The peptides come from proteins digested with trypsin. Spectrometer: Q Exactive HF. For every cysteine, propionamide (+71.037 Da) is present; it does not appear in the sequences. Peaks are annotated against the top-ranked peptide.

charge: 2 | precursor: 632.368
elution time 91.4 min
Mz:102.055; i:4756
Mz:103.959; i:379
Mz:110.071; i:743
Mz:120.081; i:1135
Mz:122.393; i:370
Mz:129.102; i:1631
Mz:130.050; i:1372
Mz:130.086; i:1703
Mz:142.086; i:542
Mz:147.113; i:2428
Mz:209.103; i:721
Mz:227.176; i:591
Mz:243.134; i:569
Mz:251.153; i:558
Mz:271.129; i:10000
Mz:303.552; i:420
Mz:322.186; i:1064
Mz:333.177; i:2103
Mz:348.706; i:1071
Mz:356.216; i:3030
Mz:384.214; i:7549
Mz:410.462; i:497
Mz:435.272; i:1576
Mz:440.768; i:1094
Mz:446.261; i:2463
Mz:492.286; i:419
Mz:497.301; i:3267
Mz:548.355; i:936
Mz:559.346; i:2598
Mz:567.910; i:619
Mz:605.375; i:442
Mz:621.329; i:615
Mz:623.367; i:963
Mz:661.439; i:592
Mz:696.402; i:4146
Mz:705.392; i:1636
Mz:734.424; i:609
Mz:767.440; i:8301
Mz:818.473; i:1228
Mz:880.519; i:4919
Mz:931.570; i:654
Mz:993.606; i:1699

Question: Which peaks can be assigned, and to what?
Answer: [(102.055, "immonium E"), (110.071, "immonium H"), (129.102, "y(1)-18"), (130.086, "y(1)-17"), (142.086, "b(1)"), (147.113, "y(1)"), (209.103, "int AH"), (227.176, "int LL"), (243.134, "a(2)"), (271.129, "b(2)"), (322.186, "int LAH"), (333.177, "y(3)"), (348.706, "y(6)^2"), (356.216, "a(3)"), (384.214, "b(3)"), (435.272, "int LLAH"), (440.768, "y(8)^2"), (446.261, "y(4)"), (497.301, "b(4)"), (559.346, "y(5)"), (623.367, "precursor-18^2"), (696.402, "y(6)"), (705.392, "b(6)"), (767.440, "y(7)"), (818.473, "b(7)"), (880.519, "y(8)"), (931.570, "b(8)"), (993.606, "y(9)")]

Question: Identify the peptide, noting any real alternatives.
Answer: [+27.9949]-LELLAHLLGEK (high, 90%)

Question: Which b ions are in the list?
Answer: b1, b2, b3, b4, b6, b7 and b8.